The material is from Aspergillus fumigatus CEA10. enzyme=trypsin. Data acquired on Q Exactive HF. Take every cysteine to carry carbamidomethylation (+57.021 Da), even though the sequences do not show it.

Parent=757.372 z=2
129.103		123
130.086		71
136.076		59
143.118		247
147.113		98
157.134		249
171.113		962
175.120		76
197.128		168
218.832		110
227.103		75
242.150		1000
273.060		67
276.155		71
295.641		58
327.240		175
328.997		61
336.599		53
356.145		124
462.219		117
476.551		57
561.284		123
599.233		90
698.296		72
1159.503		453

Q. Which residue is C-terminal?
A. It is lysine (K).

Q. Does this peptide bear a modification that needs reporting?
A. Nope.

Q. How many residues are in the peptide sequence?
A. It has 14 residues.

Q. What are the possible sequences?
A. {"VAAIPEENEVGEEK": "secure"}

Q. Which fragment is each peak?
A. 147.113 y1, 276.155 y2, 462.219 y4, 561.284 y5, 1159.503 y10, 171.113 b2, 242.150 b3, 129.103 y1-H2O, 130.086 y1-NH3, 143.118 a2, 227.103 PE internal, 356.145 PEE internal, 599.233 PEENE internal, 698.296 PEENEV internal